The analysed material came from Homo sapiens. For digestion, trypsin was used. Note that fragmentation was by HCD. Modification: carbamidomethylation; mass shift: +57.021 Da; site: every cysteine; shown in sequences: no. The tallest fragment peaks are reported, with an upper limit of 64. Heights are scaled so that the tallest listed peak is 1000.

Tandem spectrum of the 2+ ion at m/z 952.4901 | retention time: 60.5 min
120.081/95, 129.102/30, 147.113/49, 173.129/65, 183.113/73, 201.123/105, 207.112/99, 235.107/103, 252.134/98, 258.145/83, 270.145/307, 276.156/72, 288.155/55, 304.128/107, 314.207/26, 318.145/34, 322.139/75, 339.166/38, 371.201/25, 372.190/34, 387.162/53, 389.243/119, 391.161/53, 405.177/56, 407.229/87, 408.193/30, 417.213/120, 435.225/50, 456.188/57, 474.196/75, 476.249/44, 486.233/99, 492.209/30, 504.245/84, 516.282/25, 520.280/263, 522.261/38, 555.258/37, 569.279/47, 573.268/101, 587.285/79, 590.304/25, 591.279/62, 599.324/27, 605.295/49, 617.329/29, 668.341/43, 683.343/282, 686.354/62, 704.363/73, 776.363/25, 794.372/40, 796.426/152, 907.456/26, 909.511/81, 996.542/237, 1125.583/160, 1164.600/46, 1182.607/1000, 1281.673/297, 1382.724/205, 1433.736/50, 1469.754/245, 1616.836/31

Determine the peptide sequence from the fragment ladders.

The precursor ion at m/z 952.4901 carries charge 2+, so its neutral mass is 1902.966 Da.

y fragments, read from the C-terminus, starting with one water and one proton (19.018):
y1 147.113: +128.095 = K
y2 276.156: +129.043 = E
y3 389.243: +113.087 = L/I
y4 520.280: +131.037 = M
y5 683.343: +163.063 = Y
y6 796.426: +113.083 = L/I
y7 909.511: +113.085 = L/I
y8 996.542: +87.031 = S
y9 1125.583: +129.041 = E
y10 1182.607: +57.024 = G
y11 1281.673: +99.066 = V
y12 1382.724: +101.051 = T
y13 1469.754: +87.030 = S
y14 1616.836: +147.082 = F
From the last y ion to the whole peptide (MH+): 287.14 = a gap that could be M + R, or T + W

b series, reading in from the N-terminus, initial value a proton (1.007):
b2 201.123: +200.116 = a gap that could be L/I + S, or T + V
b3 288.155: +87.032 = S
b4 435.225: +147.070 = F
b5 522.261: +87.036 = S

What the steps support is [200.116]SFSTVGESLLYMLEK; they leave the rest open. L = Leu or Ile.

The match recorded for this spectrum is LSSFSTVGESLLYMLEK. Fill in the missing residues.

200.116: LS, 200.116 by calculation
Total: 1902.965 Da calculated, 1902.966 Da from the precursor.

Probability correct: 99%
Peak identities: 120.081 imm. F, 129.102 y1-H2O, 147.113 y1, 173.129 a2, 183.113 b2-H2O, 201.123 b2, 207.112 int. SF-CO, 235.107 int. SF, 258.145 y2-H2O, 270.145 b3-H2O, 276.156 y2, 288.155 b3, 304.128 int. SSF-H2O, 314.207 int. SLL, 322.139 int. SSF, 389.243 y3, 407.229 a4, 408.193 int. LYM, 417.213 b4-H2O, 435.225 b4, 504.245 b5-H2O, 520.280 y4, 522.261 b5, 605.295 b6-H2O, 683.343 y5, 704.363 b7-H2O, 796.426 y6, 909.511 y7, 996.542 y8, 1125.583 y9, 1164.600 y10-H2O, 1182.607 y10, 1281.673 y11, 1382.724 y12, 1469.754 y13, 1616.836 y14